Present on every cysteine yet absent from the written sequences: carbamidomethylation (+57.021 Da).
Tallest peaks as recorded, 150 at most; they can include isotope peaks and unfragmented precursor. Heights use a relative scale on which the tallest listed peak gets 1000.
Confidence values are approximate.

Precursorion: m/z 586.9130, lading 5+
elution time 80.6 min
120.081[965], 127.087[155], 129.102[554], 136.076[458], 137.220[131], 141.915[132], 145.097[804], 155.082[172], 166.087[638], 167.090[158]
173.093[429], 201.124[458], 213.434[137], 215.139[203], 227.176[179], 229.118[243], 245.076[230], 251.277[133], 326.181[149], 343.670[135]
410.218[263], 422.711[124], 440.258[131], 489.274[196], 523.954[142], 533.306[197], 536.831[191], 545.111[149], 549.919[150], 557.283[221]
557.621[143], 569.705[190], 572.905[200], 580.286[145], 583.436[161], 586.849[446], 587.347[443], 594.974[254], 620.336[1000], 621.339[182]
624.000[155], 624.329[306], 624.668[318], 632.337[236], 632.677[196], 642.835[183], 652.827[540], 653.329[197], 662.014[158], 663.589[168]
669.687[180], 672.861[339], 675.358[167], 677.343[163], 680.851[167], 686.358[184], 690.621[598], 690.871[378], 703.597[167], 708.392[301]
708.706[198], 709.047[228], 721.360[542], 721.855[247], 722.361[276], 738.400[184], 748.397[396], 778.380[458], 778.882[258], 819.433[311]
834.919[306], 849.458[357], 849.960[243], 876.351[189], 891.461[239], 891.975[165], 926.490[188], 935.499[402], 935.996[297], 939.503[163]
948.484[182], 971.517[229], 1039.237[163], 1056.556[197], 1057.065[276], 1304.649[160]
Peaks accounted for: y4 533.306; y5 620.336; y6 748.397; y7 819.433; y7(2+) 410.218; y8 948.484; y12 1304.649; y12(2+) 652.827; y13(2+) 721.360; y14(2+) 778.380; y15(2+) 834.919; y16(2+) 891.461; y17(3+) 632.337; y18(3+) 675.358; b2 173.093; b18(2+) 935.499; b18(3+) 624.000; b20(2+) 1056.556; y1-H2O 129.102; y10-NH3(2+) 580.286; y17-NH3(2+) 939.503; b2-H2O 155.082; b7-H2O 677.343; b18-H2O(2+) 926.490; a2 145.097; VE-CO internal 201.124; IL internal 227.176; VE internal 229.118; y5 isotope 621.339; b18(3+) isotope 624.329; b18(3+) 2nd isotope 624.668; y17(3+) isotope 632.677; y12(2+) isotope 653.329; y13(2+) isotope 721.855; y13(2+) 2nd isotope 722.361; y14(2+) isotope 778.882; b18(2+) isotope 935.996; b20(2+) isotope 1057.065
Rank 1: ATAGHEKIVEILLNHGADIEAQSERTK - 99%
Chemical formula: C125H208N38O43
Calculated mass: 2929.5257 Da
Share of listed intensity explained: 51%
Cleavages seen: 14 of 26
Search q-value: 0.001
Taxon: Trichoplusia ni
Measured neutral mass: 2929.529 Da
Specificity: one end was not made by the enzyme
Residues whose order the peaks leave open: A1-T2, A3-V9, G16-D18, E24-K27

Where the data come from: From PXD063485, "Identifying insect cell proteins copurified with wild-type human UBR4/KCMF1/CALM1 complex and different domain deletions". Sample from Trichoplusia ni. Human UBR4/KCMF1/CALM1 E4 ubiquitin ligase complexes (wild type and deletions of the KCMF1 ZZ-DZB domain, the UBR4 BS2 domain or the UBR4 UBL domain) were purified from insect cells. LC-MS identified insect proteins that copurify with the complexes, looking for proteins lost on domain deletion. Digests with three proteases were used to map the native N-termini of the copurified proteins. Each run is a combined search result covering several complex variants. Enzymatic digestion was performed using Asp-N. Setup: Orbitrap Exploris 480, HCD.